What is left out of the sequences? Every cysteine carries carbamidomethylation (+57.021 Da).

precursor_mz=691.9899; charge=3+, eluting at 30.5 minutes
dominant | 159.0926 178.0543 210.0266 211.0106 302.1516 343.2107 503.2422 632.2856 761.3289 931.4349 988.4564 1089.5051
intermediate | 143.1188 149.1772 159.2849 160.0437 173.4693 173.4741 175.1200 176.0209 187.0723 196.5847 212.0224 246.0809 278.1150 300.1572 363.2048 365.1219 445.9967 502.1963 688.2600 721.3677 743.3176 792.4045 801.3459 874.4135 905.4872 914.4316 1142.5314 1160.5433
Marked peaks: 175.12 is y1 +R, 343.21 is y3 +PA, 503.24 is y4 +C, 632.29 is y5 +E, 761.33 is y6 +E, 874.41 is y7 +I, 931.43 is y8 +G, 988.46 is y9 +G, 1089.51 is y10 +T, 1160.54 is y11 +A, 187.07 is b2 +AD, 502.20 is b4 +WE, 688.26 is b6 +AD, 801.35 is b7 +L, 914.43 is b8 +L, 743.32 is y6-H2O, 1142.53 is y11-H2O, 300.16 is internal-ADL, 159.09 is imm(W)
Top hit: ADWEADLLATGGIEECPAR (prob. 0.99)
Modifications: only the fixed ones | Monoisotopic mass: 2072.9473 Da | Mass error: +0.3 ppm | Share of listed intensity explained: 55% | Bonds covered: 14 of 18 | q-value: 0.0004 | Residues the ladder does not order: A1-D2, W3-E4, A5-D6, P17-A18

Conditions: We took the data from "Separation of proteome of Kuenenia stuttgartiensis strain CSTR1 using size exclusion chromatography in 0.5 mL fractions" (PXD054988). The sample material stems from Candidatus Kuenenia stuttgartensis. Recorded for this sample: run type: fraction series; strain: CSTR1; material: cell extract; extract: size exclusion fraction F18 (0.5 mL); fraction: F18. Digestion protease: trypsin. The instrument was Orbitrap Fusion, and the fragmentation method was HCD.